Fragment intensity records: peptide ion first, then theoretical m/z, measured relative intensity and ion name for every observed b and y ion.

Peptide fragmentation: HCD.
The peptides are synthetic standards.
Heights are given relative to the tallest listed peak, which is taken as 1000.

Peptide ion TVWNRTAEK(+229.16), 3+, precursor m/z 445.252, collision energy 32
1. mz: 201.123 | intensity: 60 | ion: b2
2. mz: 376.276 | intensity: 60 | ion: y1
3. mz: 417.256 | intensity: 20 | ion: y5^2
4. mz: 474.277 | intensity: 120 | ion: y6^2
5. mz: 505.318 | intensity: 30 | ion: y2
6. mz: 567.317 | intensity: 1000 | ion: y7^2
7. mz: 576.355 | intensity: 20 | ion: y3
8. mz: 616.851 | intensity: 40 | ion: y8^2
9. mz: 677.403 | intensity: 30 | ion: y4

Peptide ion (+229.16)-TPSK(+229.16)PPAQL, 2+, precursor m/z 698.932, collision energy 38
1. mz: 260.160 | intensity: 30 | ion: y2
2. mz: 331.218 | intensity: 710 | ion: b1
3. mz: 428.250 | intensity: 80 | ion: y4
4. mz: 436.784 | intensity: 350 | ion: b4^2
5. mz: 485.310 | intensity: 90 | ion: b5^2
6. mz: 515.303 | intensity: 60 | ion: b3
7. mz: 525.303 | intensity: 1000 | ion: y5
8. mz: 533.827 | intensity: 50 | ion: y8^2
9. mz: 569.355 | intensity: 320 | ion: b7^2
10. mz: 633.385 | intensity: 280 | ion: b8^2
11. mz: 872.561 | intensity: 90 | ion: b4
12. mz: 882.561 | intensity: 60 | ion: y6
13. mz: 969.593 | intensity: 30 | ion: y7
14. mz: 1066.646 | intensity: 330 | ion: y8

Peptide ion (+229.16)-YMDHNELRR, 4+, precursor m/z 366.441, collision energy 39
1. mz: 166.114 | intensity: 20 | ion: y2^2
2. mz: 175.119 | intensity: 840 | ion: y1
3. mz: 222.656 | intensity: 630 | ion: y3^2
4. mz: 275.488 | intensity: 140 | ion: y6^3
5. mz: 287.177 | intensity: 80 | ion: y4^2
6. mz: 313.830 | intensity: 10 | ion: y7^3
7. mz: 331.220 | intensity: 30 | ion: y2
8. mz: 344.198 | intensity: 520 | ion: y5^2
9. mz: 388.684 | intensity: 100 | ion: b4^2
10. mz: 393.234 | intensity: 1000 | ion: b1
11. mz: 412.728 | intensity: 510 | ion: y6^2
12. mz: 444.304 | intensity: 50 | ion: y3
13. mz: 445.705 | intensity: 70 | ion: b5^2
14. mz: 470.241 | intensity: 110 | ion: y7^2
15. mz: 524.274 | intensity: 210 | ion: b2
16. mz: 535.762 | intensity: 60 | ion: y8^2
17. mz: 573.347 | intensity: 20 | ion: y4
18. mz: 639.301 | intensity: 610 | ion: b3
19. mz: 687.390 | intensity: 40 | ion: y5
20. mz: 776.360 | intensity: 10 | ion: b4

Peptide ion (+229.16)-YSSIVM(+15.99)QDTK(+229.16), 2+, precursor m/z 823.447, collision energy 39
1. mz: 376.276 | intensity: 410 | ion: y1
2. mz: 393.234 | intensity: 400 | ion: b1
3. mz: 477.323 | intensity: 1000 | ion: y2
4. mz: 480.266 | intensity: 290 | ion: b2
5. mz: 567.298 | intensity: 670 | ion: b3
6. mz: 592.350 | intensity: 180 | ion: y3
7. mz: 680.382 | intensity: 650 | ion: b4
8. mz: 720.409 | intensity: 180 | ion: y4
9. mz: 779.450 | intensity: 400 | ion: b5

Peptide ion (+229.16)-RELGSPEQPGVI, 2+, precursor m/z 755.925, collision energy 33
1. mz: 132.102 | intensity: 20 | ion: y1
2. mz: 231.170 | intensity: 110 | ion: y2
3. mz: 288.192 | intensity: 30 | ion: y3
4. mz: 385.245 | intensity: 640 | ion: y4
5. mz: 435.256 | intensity: 10 | ion: b6^2
6. mz: 499.777 | intensity: 270 | ion: b7^2
7. mz: 513.303 | intensity: 30 | ion: y5
8. mz: 515.314 | intensity: 40 | ion: b2
9. mz: 563.806 | intensity: 820 | ion: b8^2
10. mz: 612.333 | intensity: 130 | ion: b9^2
11. mz: 628.398 | intensity: 30 | ion: b3
12. mz: 640.843 | intensity: 1000 | ion: b10^2
13. mz: 685.419 | intensity: 20 | ion: b4
14. mz: 690.378 | intensity: 620 | ion: b11^2
15. mz: 739.398 | intensity: 40 | ion: y7
16. mz: 772.451 | intensity: 120 | ion: b5
17. mz: 998.547 | intensity: 300 | ion: b7
18. mz: 1126.605 | intensity: 570 | ion: b8
19. mz: 1280.680 | intensity: 60 | ion: b10

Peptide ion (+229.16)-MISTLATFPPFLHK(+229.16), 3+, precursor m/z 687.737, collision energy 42
1. mz: 257.171 | intensity: 320 | ion: y2^2
2. mz: 313.713 | intensity: 130 | ion: y3^2
3. mz: 361.211 | intensity: 340 | ion: b1
4. mz: 376.276 | intensity: 800 | ion: y1
5. mz: 387.247 | intensity: 130 | ion: y4^2
6. mz: 435.774 | intensity: 380 | ion: y5^2
7. mz: 474.295 | intensity: 330 | ion: b2
8. mz: 484.300 | intensity: 610 | ion: y6^2
9. mz: 513.335 | intensity: 1000 | ion: y2
10. mz: 561.327 | intensity: 250 | ion: b3
11. mz: 626.419 | intensity: 340 | ion: y3
12. mz: 662.374 | intensity: 800 | ion: b4
13. mz: 773.487 | intensity: 210 | ion: y4
14. mz: 775.459 | intensity: 610 | ion: b5
15. mz: 846.496 | intensity: 580 | ion: b6
16. mz: 870.540 | intensity: 450 | ion: y5
17. mz: 947.543 | intensity: 270 | ion: b7
18. mz: 967.593 | intensity: 280 | ion: y6
19. mz: 1094.612 | intensity: 30 | ion: b8

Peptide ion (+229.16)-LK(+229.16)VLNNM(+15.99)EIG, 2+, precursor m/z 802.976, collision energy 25
1. mz: 343.254 | intensity: 30 | ion: b1
2. mz: 465.201 | intensity: 10 | ion: y4
3. mz: 513.857 | intensity: 30 | ion: b5^2
4. mz: 570.879 | intensity: 30 | ion: b6^2
5. mz: 579.244 | intensity: 10 | ion: y5
6. mz: 644.397 | intensity: 140 | ion: b7^2
7. mz: 693.287 | intensity: 10 | ion: y6
8. mz: 700.512 | intensity: 20 | ion: b2
9. mz: 708.918 | intensity: 740 | ion: b8^2
10. mz: 765.460 | intensity: 1000 | ion: b9^2
11. mz: 799.581 | intensity: 40 | ion: b3
12. mz: 912.665 | intensity: 40 | ion: b4
13. mz: 1026.708 | intensity: 30 | ion: b5
14. mz: 1140.750 | intensity: 20 | ion: b6
15. mz: 1262.698 | intensity: 20 | ion: y9

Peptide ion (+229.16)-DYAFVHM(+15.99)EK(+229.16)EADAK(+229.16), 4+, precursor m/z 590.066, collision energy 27
1. mz: 345.197 | intensity: 60 | ion: b1
2. mz: 376.276 | intensity: 80 | ion: y1
3. mz: 447.313 | intensity: 350 | ion: y2
4. mz: 465.923 | intensity: 40 | ion: y8^3
5. mz: 481.750 | intensity: 700 | ion: b6^2
6. mz: 508.260 | intensity: 20 | ion: b2
7. mz: 511.610 | intensity: 1000 | ion: y9^3
8. mz: 532.615 | intensity: 210 | ion: b9^3
9. mz: 544.632 | intensity: 160 | ion: y10^3
10. mz: 555.268 | intensity: 250 | ion: b7^2
11. mz: 560.342 | intensity: 280 | ion: y6^2
12. mz: 562.340 | intensity: 190 | ion: y3
13. mz: 575.629 | intensity: 330 | ion: b10^3
14. mz: 579.298 | intensity: 210 | ion: b3
15. mz: 593.655 | intensity: 30 | ion: y11^3
16. mz: 599.308 | intensity: 280 | ion: b11^3
17. mz: 619.789 | intensity: 110 | ion: b8^2
18. mz: 624.864 | intensity: 530 | ion: y7^2
19. mz: 633.377 | intensity: 120 | ion: y4
20. mz: 637.650 | intensity: 300 | ion: b12^3
21. mz: 661.329 | intensity: 50 | ion: b13^3
22. mz: 671.689 | intensity: 30 | ion: y13^3
23. mz: 698.381 | intensity: 570 | ion: y8^2
24. mz: 726.366 | intensity: 310 | ion: b4
25. mz: 762.419 | intensity: 60 | ion: y5
26. mz: 766.911 | intensity: 210 | ion: y9^2
27. mz: 825.434 | intensity: 360 | ion: b5

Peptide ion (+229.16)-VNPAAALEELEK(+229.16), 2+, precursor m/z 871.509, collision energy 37
1. mz: 329.239 | intensity: 760 | ion: b1
2. mz: 376.276 | intensity: 610 | ion: y1
3. mz: 443.282 | intensity: 1000 | ion: b2
4. mz: 505.318 | intensity: 280 | ion: y2
5. mz: 540.334 | intensity: 90 | ion: b3
6. mz: 611.371 | intensity: 290 | ion: b4
7. mz: 618.402 | intensity: 310 | ion: y3
8. mz: 650.372 | intensity: 20 | ion: y10^2
9. mz: 682.409 | intensity: 330 | ion: b5
10. mz: 747.445 | intensity: 260 | ion: y4
11. mz: 753.446 | intensity: 320 | ion: b6
12. mz: 866.530 | intensity: 160 | ion: b7
13. mz: 876.488 | intensity: 240 | ion: y5
14. mz: 989.572 | intensity: 210 | ion: y6
15. mz: 995.572 | intensity: 150 | ion: b8
16. mz: 1060.609 | intensity: 250 | ion: y7
17. mz: 1124.615 | intensity: 170 | ion: b9
18. mz: 1131.646 | intensity: 190 | ion: y8
19. mz: 1202.683 | intensity: 70 | ion: y9
20. mz: 1237.699 | intensity: 80 | ion: b10
21. mz: 1299.736 | intensity: 380 | ion: y10
22. mz: 1366.742 | intensity: 90 | ion: b11
23. mz: 1413.779 | intensity: 210 | ion: y11

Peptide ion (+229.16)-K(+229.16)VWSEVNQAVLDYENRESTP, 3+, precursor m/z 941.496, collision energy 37
1. mz: 116.071 | intensity: 170 | ion: y1
2. mz: 217.118 | intensity: 30 | ion: y2
3. mz: 294.218 | intensity: 60 | ion: b1^2
4. mz: 343.752 | intensity: 150 | ion: b2^2
5. mz: 436.792 | intensity: 180 | ion: b3^2
6. mz: 480.308 | intensity: 210 | ion: b4^2
7. mz: 544.829 | intensity: 1000 | ion: b5^2
8. mz: 587.428 | intensity: 220 | ion: b1
9. mz: 589.294 | intensity: 30 | ion: y5
10. mz: 594.363 | intensity: 350 | ion: b6^2
11. mz: 651.385 | intensity: 690 | ion: b7^2
12. mz: 686.497 | intensity: 80 | ion: b2
13. mz: 703.337 | intensity: 150 | ion: y6
14. mz: 715.414 | intensity: 720 | ion: b8^2
15. mz: 750.932 | intensity: 420 | ion: b9^2
16. mz: 800.467 | intensity: 80 | ion: b10^2
17. mz: 832.380 | intensity: 50 | ion: y7
18. mz: 872.576 | intensity: 80 | ion: b3
19. mz: 914.522 | intensity: 30 | ion: b12^2
20. mz: 959.608 | intensity: 50 | ion: b4
21. mz: 995.443 | intensity: 380 | ion: y8
22. mz: 1088.651 | intensity: 180 | ion: b5
23. mz: 1110.470 | intensity: 180 | ion: y9
24. mz: 1187.719 | intensity: 80 | ion: b6
25. mz: 1223.554 | intensity: 290 | ion: y10
26. mz: 1301.762 | intensity: 90 | ion: b7
27. mz: 1322.622 | intensity: 150 | ion: y11
28. mz: 1393.659 | intensity: 130 | ion: y12
29. mz: 1521.718 | intensity: 30 | ion: y13

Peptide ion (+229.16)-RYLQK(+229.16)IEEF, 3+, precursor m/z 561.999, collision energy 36
1. mz: 166.086 | intensity: 1000 | ion: y1
2. mz: 193.639 | intensity: 314 | ion: b1^2
3. mz: 295.129 | intensity: 114 | ion: y2
4. mz: 331.713 | intensity: 143 | ion: b3^2
5. mz: 386.271 | intensity: 229 | ion: b1
6. mz: 395.742 | intensity: 229 | ion: b4^2
7. mz: 574.371 | intensity: 686 | ion: b5^2
8. mz: 630.913 | intensity: 371 | ion: b6^2
9. mz: 662.419 | intensity: 314 | ion: b3
10. mz: 695.435 | intensity: 800 | ion: b7^2
11. mz: 759.956 | intensity: 229 | ion: b8^2
12. mz: 790.477 | intensity: 486 | ion: b4
13. mz: 894.513 | intensity: 429 | ion: y5
14. mz: 1022.572 | intensity: 171 | ion: y6
15. mz: 1298.719 | intensity: 171 | ion: y8

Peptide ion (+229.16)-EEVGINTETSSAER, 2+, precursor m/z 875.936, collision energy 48
1. mz: 175.119 | intensity: 790 | ion: y1
2. mz: 304.162 | intensity: 80 | ion: y2
3. mz: 359.213 | intensity: 830 | ion: b1
4. mz: 375.199 | intensity: 110 | ion: y3
5. mz: 462.231 | intensity: 90 | ion: y4
6. mz: 488.255 | intensity: 1000 | ion: b2
7. mz: 549.263 | intensity: 90 | ion: y5
8. mz: 587.324 | intensity: 320 | ion: b3
9. mz: 632.312 | intensity: 30 | ion: y12^2
10. mz: 644.345 | intensity: 940 | ion: b4
11. mz: 650.310 | intensity: 140 | ion: y6
12. mz: 757.429 | intensity: 260 | ion: b5
13. mz: 779.353 | intensity: 50 | ion: y7
14. mz: 871.472 | intensity: 150 | ion: b6
15. mz: 880.401 | intensity: 40 | ion: y8
16. mz: 972.520 | intensity: 20 | ion: b7
17. mz: 994.444 | intensity: 60 | ion: y9
18. mz: 1164.549 | intensity: 40 | ion: y11
19. mz: 1263.618 | intensity: 30 | ion: y12